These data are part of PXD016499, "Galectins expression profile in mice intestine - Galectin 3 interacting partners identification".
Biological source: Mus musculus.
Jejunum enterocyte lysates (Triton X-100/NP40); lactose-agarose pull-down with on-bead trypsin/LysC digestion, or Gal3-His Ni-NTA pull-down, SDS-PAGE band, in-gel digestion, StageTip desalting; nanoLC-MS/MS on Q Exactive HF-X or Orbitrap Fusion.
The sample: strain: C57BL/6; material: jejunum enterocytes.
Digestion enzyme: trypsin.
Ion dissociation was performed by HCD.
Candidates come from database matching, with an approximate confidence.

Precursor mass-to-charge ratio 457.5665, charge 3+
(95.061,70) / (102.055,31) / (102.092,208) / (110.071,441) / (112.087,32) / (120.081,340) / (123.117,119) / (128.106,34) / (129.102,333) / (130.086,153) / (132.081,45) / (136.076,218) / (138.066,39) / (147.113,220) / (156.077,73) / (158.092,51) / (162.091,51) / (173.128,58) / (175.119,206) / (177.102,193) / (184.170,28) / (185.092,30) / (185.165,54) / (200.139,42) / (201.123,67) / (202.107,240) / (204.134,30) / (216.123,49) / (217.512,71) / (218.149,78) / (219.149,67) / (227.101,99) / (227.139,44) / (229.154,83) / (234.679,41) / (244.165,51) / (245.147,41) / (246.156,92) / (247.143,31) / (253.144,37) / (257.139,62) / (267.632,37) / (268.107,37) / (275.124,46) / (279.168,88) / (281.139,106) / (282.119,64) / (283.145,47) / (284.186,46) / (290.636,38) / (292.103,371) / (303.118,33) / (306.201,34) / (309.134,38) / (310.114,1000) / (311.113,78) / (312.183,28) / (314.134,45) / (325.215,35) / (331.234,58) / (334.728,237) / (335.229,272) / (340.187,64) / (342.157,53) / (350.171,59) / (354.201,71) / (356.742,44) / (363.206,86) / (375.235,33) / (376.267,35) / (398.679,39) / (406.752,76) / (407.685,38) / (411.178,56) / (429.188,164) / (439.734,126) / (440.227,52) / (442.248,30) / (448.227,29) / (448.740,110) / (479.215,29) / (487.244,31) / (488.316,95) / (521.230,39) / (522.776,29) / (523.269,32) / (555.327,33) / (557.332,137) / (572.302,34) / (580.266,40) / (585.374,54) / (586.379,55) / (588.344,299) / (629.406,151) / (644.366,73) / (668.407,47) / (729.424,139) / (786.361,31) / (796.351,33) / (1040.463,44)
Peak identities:
* 147.113 = y1
* 218.149 = y2
* 331.234 = y3
* 557.332 = y5
* 279.168 = y5++
* 644.366 = y6
* 342.157 = b2
* 479.215 = b3
* 580.266 = b4
* 290.636 = b4++
* 407.685 = b6++
* 1040.463 = b8
* 129.102 = y1-H2O
* 130.086 = y1-NH3
* 200.139 = y2-H2O
* 201.123 = y2-NH3
* 796.351 = b6-H2O
* 398.679 = b6-H2O++
* 314.134 = SPE internal
* 340.187 = PEI internal
* 102.055 = imm(E)
* 110.071 = imm(H)
* 120.081 = imm(F)
Leading candidate: FH[+57.0215]HTFSPEIAK [0.35]; or [+57.0215]-FHHTFSPEIAK [0.30]; or FHH[+57.0215]TFSPEIAK [0.05]; or other [0.30]
Localization is not certain.